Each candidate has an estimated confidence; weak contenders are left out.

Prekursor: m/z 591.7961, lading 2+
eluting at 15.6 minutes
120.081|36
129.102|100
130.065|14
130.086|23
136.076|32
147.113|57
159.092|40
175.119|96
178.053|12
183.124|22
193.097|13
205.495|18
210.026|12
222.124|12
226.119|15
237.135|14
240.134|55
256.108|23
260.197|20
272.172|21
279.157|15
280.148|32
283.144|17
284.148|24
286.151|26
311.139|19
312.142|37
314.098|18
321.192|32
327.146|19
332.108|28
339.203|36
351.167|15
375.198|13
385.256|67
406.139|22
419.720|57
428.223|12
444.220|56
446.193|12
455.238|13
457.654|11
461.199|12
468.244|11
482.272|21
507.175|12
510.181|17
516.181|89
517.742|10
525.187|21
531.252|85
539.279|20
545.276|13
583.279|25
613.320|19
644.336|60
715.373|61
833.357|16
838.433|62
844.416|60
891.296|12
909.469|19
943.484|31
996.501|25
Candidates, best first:
1) WSAPQGHFPR | 99%
Chemical formula: C55H75N17O13
Monoisotopic mass: 1181.5730 Da
Mass error: +3.9 ppm
Backbone bonds with an ion: 6 of 9
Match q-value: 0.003
Source protein: NACHT, LRR and PYD domains-containing protein 13 (NLRP13, Q86W25)
Protein's organism: Homo sapiens
Peptide ends: one end was not made by the enzyme
Assignments: y1+ = 175.119, y7+ = 838.433, y7++ = 419.720, immonium W = 159.092, immonium F = 120.081, y9+ = 996.501, prec-NH3++ = 583.279, b2-H2O+ = 256.108, y2+ = 272.172, y8+ = 909.469, y5+ = 613.320, b3-H2O+ = 327.146, y8++ = 455.238

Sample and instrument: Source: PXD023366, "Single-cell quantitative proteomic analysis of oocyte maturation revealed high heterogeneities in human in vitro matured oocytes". Sample organism: Homo sapiens. Single oocytes lysed in RapiGest, reduced with DTT, alkylated with iodoacetamide, digested with trypsin, desalted on StageTips; label-free LC-MS/MS on a Q Exactive HF. Experimental condition: material: oocyte (single cell); time: germinal vesicle stage; treatment: none (immature). Peptides were produced with trypsin as the protease. Fragmentation was carried out by HCD, with Q Exactive HF as the instrument.